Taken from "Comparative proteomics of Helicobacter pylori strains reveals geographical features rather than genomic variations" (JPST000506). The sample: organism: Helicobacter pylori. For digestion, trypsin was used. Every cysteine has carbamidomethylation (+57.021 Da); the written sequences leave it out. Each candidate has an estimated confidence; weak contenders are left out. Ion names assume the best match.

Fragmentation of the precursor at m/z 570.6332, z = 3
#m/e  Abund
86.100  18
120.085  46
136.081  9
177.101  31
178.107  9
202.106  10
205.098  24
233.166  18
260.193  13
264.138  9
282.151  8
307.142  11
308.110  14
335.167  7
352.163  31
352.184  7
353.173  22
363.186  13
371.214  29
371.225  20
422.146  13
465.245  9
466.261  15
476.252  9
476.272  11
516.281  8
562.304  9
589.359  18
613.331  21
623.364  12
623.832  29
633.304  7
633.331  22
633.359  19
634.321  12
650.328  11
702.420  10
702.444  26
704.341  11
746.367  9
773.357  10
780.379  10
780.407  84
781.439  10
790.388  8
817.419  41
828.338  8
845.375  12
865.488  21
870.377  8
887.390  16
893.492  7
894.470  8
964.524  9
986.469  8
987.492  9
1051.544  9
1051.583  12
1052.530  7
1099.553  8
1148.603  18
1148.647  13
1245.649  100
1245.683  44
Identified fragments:
y2 260.193
y5 633.331
y6 780.407
y7 893.492
y8 964.524
y9 1051.544
y10 1148.603
y11 1245.649
b2 205.098
b3 352.163
b4 465.245
b5 562.304
b7 746.367
b8 817.419
a2 177.101
internal-FCN 422.146
internal-PPSAL 466.261
internal-PSALF 516.281
internal-PPSALF 613.331
a2 13C 178.107
ID: GFFIPPSALFCNVLK
Reliability: 99%
Alternatives: none
Mods: only the fixed ones
Molecular formula: C83H124N18O19S
Precursor neutral mass: 1708.878 Da